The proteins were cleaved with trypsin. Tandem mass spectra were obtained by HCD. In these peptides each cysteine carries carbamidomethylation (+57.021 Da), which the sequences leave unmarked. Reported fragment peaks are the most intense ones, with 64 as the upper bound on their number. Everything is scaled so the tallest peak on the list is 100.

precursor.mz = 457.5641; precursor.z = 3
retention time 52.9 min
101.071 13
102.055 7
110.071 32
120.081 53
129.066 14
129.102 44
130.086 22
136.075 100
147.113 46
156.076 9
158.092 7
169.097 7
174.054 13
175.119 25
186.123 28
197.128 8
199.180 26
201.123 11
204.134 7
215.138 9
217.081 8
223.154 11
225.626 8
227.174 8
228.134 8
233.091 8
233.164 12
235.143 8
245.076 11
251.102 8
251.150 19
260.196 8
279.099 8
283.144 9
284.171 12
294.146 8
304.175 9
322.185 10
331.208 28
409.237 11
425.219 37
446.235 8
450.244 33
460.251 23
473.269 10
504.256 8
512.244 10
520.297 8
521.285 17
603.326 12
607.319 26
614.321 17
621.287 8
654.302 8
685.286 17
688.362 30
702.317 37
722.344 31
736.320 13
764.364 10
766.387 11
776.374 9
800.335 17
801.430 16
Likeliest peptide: HLAQAQDFEGVR (99%)
Mods: none
Precursor error: -2.5 ppm
Explained intensity: 33%
Bonds covered: 9 of 11
Measured neutral mass: 1369.670 Da
Specificity: one end was not made by the enzyme
Assignments: 101.071: immonium Q, 102.055: immonium E, 110.071: immonium H, 120.081: immonium F, 158.092: y1-NH3+, 175.119: y1+, 223.154: a2+, 225.626: b4++, 251.150: b2+, 304.175: b3-H2O+, 322.185: b3+, 331.208: y3+, 450.244: b4+, 460.251: y4+, 504.256: b5-NH3+, 521.285: b5+, 607.319: y5+, 722.344: y6+, 764.364: b7+